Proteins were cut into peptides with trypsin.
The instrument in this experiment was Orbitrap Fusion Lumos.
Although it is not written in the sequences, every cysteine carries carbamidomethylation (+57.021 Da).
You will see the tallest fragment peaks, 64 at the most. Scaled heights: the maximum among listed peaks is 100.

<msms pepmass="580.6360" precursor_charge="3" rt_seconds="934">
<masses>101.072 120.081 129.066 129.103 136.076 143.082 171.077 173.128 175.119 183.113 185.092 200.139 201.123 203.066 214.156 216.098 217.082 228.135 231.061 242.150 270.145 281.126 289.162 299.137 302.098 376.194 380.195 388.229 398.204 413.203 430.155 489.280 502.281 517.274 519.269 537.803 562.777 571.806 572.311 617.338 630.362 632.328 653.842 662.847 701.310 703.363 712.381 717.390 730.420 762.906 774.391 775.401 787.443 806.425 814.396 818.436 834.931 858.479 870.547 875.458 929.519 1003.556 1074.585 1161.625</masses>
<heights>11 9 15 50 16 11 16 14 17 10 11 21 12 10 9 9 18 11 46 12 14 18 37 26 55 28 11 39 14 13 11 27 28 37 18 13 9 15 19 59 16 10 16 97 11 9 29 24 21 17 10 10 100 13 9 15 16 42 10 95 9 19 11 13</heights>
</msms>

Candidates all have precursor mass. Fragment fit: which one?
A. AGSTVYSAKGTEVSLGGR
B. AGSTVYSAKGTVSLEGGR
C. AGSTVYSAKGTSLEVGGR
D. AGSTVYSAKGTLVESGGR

Which one? C, AGSTVYSAKGTSLEVGGR.

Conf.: very high, 99%
Interpreted peaks:
ion	m/z
y13²⁺	662.85
y9	875.46
y4	388.23
y3	289.16
y5	517.27
y14²⁺	712.38
y10²⁺	502.28
b4-H2O	299.14
y7	717.39
internal-AK	200.14
y12-H2O²⁺	572.31
y10	1003.56
y1	175.12
y15²⁺	762.91
y6	630.36
y13-H2O²⁺	653.84
y17²⁺	834.93
imm. Y	136.08
y8	818.44
b2	129.07
internal-TV-CO	173.13
b5-H2O	398.20
y12	1161.63
y16²⁺	806.43
y11²⁺	537.80
internal-TV	201.12
y11	1074.59
a2	101.07
internal-TV-H2O	183.11
b17-H2O²⁺	774.39
b3	216.10
Likely co-fragmented peptide: DDAAGLQISNR/2 at m/z 580.29, with b2 231.06, b3 302.10, y3 376.19, b5 430.16, y4 489.28, y5 617.34, y6 730.42, y7 787.44, y8 858.48, y9 929.52